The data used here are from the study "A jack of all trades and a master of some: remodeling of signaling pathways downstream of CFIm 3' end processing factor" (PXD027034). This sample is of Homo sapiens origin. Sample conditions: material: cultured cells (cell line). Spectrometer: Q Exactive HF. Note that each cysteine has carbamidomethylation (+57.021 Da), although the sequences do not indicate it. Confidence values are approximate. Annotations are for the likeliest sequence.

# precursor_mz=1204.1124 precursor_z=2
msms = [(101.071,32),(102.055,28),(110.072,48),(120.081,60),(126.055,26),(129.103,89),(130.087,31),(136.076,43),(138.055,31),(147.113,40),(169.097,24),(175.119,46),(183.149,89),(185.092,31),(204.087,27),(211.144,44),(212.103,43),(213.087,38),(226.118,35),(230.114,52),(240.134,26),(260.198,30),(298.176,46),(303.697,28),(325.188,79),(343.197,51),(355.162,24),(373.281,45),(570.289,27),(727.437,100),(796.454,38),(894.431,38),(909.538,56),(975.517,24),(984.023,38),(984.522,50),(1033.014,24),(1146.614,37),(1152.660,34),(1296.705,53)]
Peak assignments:
147.11: y1
260.20: y2
373.28: y3
727.44: y6
894.43: y7
1033.01: y20²⁺
230.11: b2
343.20: b3
129.10: y1-H2O
130.09: y1-NH3
796.45: y7-H3PO4
909.54: y8-H3PO4
1152.66: y11-H3PO4
1296.71: y13-H3PO4
984.02: y20-H3PO4²⁺
212.10: b2-H2O
213.09: b2-NH3
325.19: b3-H2O
101.07: a1
183.15: int. LP-CO
211.14: int. LP
226.12: int. PQ
298.18: int. PIS
355.16: int. PQE
570.29: int. PISGSQ
102.06: immonium E
984.52: y20-H3PO4²⁺ iso1
Possible identities:
#1 QTLPISGSQTGSSGVIS(+79.97)PQELLK, 99%
Calculated mass: 2406.2043 Da
Source protein: mRNA-decapping enzyme 1B (DCP1B, Q8IZD4)
Residues the ladder does not order: Q1-T2, P4-I16, P18-E20